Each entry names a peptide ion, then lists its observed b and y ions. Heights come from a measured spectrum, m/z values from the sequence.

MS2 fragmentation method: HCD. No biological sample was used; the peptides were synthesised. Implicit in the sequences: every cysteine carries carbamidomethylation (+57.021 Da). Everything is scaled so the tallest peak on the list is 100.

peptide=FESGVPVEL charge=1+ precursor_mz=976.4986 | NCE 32
261.145 17 y2
277.118 15 b2
360.213 6 y3
364.150 5 b3
421.172 11 b4
457.266 100 y4
520.240 9 b5
617.293 4 b6

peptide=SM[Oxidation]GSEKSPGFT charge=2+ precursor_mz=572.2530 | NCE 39
120.066 100 y1
235.075 81 b2
267.134 48 y2
292.096 20 b3
324.155 4 y3
379.128 8 b4
421.208 75 y4
439.190 2 b9++
508.171 6 b5
508.240 22 y5
636.266 4 b6
636.335 6 y6
723.298 12 b7
765.378 5 y7
852.410 2 y8
877.372 11 b9
909.431 10 y9
1024.440 1 b10

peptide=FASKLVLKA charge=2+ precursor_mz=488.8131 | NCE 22
218.150 25 y2
219.113 42 b2
306.145 5 b3
331.234 13 y3
379.760 27 y7++
415.279 18 y8++
430.302 6 y4
434.240 4 b4
444.289 75 b8++
543.386 12 y5
547.324 6 b5
646.392 25 b6
671.481 7 y6
758.513 52 y7
759.476 100 b7
829.551 10 y8

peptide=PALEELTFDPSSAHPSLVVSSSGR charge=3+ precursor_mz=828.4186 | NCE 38
169.097 69 b2
175.119 16 y1
232.140 3 y2
282.181 25 b3
319.172 3 y3
406.204 3 y4
411.224 15 b4
493.237 12 y5
540.266 16 b5
563.304 4 y11++
592.305 13 y6
653.350 6 b6
691.373 11 y7
734.381 31 y15++
754.398 3 b7
791.895 5 y16++
804.457 8 y8
891.489 8 y9
915.953 5 y18++
972.495 3 y19++
988.542 100 y10
1016.494 4 b9
1125.601 14 y11
1196.638 6 y12
1283.670 4 y13
1467.755 15 y15

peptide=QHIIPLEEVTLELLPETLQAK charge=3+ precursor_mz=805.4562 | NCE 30
147.113 2 y1
379.209 5 b3
393.721 15 y7++
450.263 3 y8++
480.761 5 b8++
492.293 11 b4
530.295 5 b9++
560.340 4 y5
580.819 14 b10++
701.882 17 b12++
758.424 5 b13++
786.436 100 y7
831.472 4 b7
899.520 22 y8
960.515 11 b8
1012.604 13 y9
1059.583 7 b9
1141.646 9 y10
1160.631 5 b10
1402.758 5 b12